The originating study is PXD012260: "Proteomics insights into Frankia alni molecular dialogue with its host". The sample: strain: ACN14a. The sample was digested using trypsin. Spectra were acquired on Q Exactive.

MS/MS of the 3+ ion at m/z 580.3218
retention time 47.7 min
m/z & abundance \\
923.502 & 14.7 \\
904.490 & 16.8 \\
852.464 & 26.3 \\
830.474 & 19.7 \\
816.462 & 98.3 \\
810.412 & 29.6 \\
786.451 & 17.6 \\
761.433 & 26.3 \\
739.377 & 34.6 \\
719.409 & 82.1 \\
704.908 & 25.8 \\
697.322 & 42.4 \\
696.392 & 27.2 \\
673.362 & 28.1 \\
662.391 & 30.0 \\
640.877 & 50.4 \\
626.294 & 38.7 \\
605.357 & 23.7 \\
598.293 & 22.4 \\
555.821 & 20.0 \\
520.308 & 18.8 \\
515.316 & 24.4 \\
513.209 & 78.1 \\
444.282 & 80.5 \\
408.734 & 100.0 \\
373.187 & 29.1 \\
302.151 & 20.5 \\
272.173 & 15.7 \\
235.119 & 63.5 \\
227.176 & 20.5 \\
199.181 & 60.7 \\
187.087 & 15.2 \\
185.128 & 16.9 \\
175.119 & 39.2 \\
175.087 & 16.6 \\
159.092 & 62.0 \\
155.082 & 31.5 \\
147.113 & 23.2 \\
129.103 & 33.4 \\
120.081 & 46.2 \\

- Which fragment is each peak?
  immonium F (120.081) | y1-18 (129.103) | y1 (147.113) | int PG (155.082) | int IA (185.128) | a2 (199.181) | b2 (227.176) | int PH (235.119) | int PGF (302.151) | int APGF (373.187) | y8^2 (408.734) | y4 (444.282) | int PHYD (513.209) | y5 (515.316) | int PHYDI (626.294) | y6 (662.391) | y7 (719.409) | b6 (739.377) | y8 (816.462) | b7 (852.464) | b8 (923.502)

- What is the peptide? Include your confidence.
  LIPHYDIAPGFAPTVK
ID confidence: firm, 99%

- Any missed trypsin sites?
  No missed cleavages.

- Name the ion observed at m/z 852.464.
  The ion at m/z 852.464 is b7, corresponding to the first 7 residues (LIPHYDI), charge 1+.

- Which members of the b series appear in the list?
  b2, b6, b7 and b8.